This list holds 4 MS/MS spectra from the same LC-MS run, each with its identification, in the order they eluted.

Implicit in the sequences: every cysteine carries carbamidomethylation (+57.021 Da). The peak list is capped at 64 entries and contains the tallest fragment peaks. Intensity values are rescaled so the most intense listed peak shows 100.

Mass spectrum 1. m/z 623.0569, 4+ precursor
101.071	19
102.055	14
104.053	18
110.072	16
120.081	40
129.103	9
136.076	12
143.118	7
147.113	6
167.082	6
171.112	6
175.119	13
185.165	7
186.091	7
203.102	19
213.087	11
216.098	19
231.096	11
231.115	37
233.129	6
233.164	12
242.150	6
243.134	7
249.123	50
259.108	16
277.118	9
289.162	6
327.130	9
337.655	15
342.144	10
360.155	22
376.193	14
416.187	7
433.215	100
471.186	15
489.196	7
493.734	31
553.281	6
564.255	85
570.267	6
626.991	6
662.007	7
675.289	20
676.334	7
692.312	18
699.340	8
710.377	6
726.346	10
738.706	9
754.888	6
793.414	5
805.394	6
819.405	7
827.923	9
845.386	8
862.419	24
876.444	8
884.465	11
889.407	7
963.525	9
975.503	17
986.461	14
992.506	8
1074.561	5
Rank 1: EFTESQLQ(deam)EGKHVIGLQMGSNR (confidence 95%)
Intensity explained: 69%
Peak annotations: 433.215 = y(4); 564.255 = y(5); 249.123 = a(2); 120.081 = immonium F; 862.419 = y(8); 360.155 = b(3)-H2O; 675.289 = y(6)-NH3; 101.071 = immonium Q; 216.098 = SQ internal; 203.102 = TE-CO internal; 104.053 = immonium M; 692.312 = y(6); 975.503 = y(9); 110.072 = immonium H; 259.108 = b(2)-H2O; 337.655 = y(6)-H2O 2+; 102.055 = a(1); 376.193 = y(3); 175.119 = y(1); 213.087 = TE-H2O internal; 231.096 = TE internal; 884.465 = y(16) 2+; 827.923 = y(15) 2+; 277.118 = b(2); 845.386 = y(8)-NH3; 143.118 = IG-CO internal; 416.187 = y(4)-NH3; 489.196 = b(4)-H2O; 243.134 = LQ(deam) internal; 819.405 = y(15)-NH3 2+; 171.112 = IG internal; 805.394 = y(7); 289.162 = y(2); 242.150 = QL internal; 754.888 = y(14)-NH3 2+

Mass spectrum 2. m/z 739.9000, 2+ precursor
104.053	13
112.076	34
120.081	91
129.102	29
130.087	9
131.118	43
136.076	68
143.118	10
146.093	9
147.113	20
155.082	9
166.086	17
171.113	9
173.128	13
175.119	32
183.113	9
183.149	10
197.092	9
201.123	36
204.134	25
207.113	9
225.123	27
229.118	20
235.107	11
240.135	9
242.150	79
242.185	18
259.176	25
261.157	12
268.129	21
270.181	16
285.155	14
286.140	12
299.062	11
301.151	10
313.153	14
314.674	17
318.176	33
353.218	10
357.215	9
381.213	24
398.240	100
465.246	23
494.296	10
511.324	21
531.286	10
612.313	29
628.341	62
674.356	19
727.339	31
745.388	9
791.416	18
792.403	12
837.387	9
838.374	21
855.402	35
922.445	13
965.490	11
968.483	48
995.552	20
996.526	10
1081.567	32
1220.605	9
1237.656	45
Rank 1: (ac)-VQKLLQDFFNGK (confidence 99%)
Intensity explained: 47%
Peak annotations: 398.240 = b(3); 120.081 = immonium F; 242.150 = a(2); 968.483 = y(8); 855.402 = y(7); 318.176 = y(3); 1081.567 = y(9); 727.339 = y(6); 612.313 = y(5); 129.102 = y(1)-H2O; 204.134 = y(2); 381.213 = b(3)-NH3; 465.246 = y(4); 838.374 = y(7)-NH3; 511.324 = b(4); 147.113 = y(1); 242.185 = KL internal; 301.151 = y(3)-NH3; 494.296 = b(4)-NH3; 837.387 = y(7)-H2O; 130.087 = y(1)-NH3

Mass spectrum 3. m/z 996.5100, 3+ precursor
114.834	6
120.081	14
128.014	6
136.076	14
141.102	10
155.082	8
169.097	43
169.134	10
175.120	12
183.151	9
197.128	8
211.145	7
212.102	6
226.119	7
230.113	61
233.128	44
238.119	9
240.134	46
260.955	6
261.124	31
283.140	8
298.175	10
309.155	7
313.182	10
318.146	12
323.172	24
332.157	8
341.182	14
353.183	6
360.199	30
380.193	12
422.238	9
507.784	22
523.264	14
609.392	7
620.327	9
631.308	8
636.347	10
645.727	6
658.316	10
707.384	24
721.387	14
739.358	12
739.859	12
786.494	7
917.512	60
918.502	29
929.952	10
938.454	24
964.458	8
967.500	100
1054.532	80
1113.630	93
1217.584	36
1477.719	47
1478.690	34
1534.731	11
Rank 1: SPLPTPGAPVPVPAATGPYYSPYALYGQR (confidence 99%)
Intensity explained: 78%
Peak annotations: 967.500 = y(8); 1113.630 = b(12); 1054.532 = y(9); 230.113 = ATG internal; 917.512 = b(10); 1477.719 = y(12); 240.134 = PAA internal; 233.128 = PY-CO internal; 169.097 = AP internal; 1217.584 = y(10); 261.124 = PY internal; 360.199 = y(3); 323.172 = PGAP internal; 707.384 = y(6); 341.182 = PAAT internal; 523.264 = y(4); 136.076 = immonium Y; 721.387 = b(8); 175.120 = y(1); 739.859 = y(12) 2+ 13C; 739.358 = y(12) 2+; 318.146 = GPY internal; 1534.731 = y(13); 141.102 = AP-CO internal; 636.347 = y(5); 298.175 = b(3); 169.134 = PV-CO internal; 422.238 = PGAPV internal; 183.151 = PL-CO internal; 155.082 = PG internal; 197.128 = PV internal; 211.145 = PL internal; 226.119 = PGA internal; 353.183 = PTPG internal; 212.102 = ATG-H2O internal

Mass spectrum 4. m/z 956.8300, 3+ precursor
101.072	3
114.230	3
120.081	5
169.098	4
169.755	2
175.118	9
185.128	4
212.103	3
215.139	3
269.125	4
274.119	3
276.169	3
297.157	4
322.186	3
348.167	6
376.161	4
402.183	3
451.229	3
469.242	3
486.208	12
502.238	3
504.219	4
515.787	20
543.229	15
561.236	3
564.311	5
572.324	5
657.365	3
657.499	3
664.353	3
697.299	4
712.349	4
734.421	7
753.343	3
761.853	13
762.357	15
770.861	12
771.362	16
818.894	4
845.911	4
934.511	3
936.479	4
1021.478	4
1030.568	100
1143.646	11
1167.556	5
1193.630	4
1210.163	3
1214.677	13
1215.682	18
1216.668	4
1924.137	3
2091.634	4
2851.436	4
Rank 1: GGGGFGAGPGPGGLQSGQTIALPAQGLIEFR picked at isotope +1 (confidence 90%)
Intensity explained: 69%
Peak annotations: 1030.568 = y(9); 515.787 = y(9) 2+; 1215.682 = y(11) 13C; 543.229 = b(8)-H2O; 1214.677 = y(11); 486.208 = b(7)-H2O; 1143.646 = y(10); 175.118 = y(1); 734.421 = y(6); 348.167 = a(5); 120.081 = immonium F; 564.311 = y(4); 1167.556 = b(15); 572.324 = y(10) 2+; 297.157 = PAQ internal; 504.219 = b(7); 169.098 = PA internal; 1021.478 = b(14)-H2O; 376.161 = b(5); 185.128 = IA internal; 697.299 = b(10)-H2O; 269.125 = GPGG internal; 322.186 = y(2); 215.139 = TI internal; 101.072 = immonium Q; 212.103 = GPG internal; 561.236 = b(8); 451.229 = y(3)

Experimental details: Source organism: Homo sapiens. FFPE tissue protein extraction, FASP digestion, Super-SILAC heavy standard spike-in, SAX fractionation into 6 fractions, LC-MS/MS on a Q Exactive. Recorded for this sample: material: prostate tissue, FFPE radical prostatectomy; method: Super-SILAC spike-in standard, Q Exactive; extract: whole cell protein extract, FASP digest, SAX fractionation. The protease here was trypsin. Fragmentation was carried out by HCD.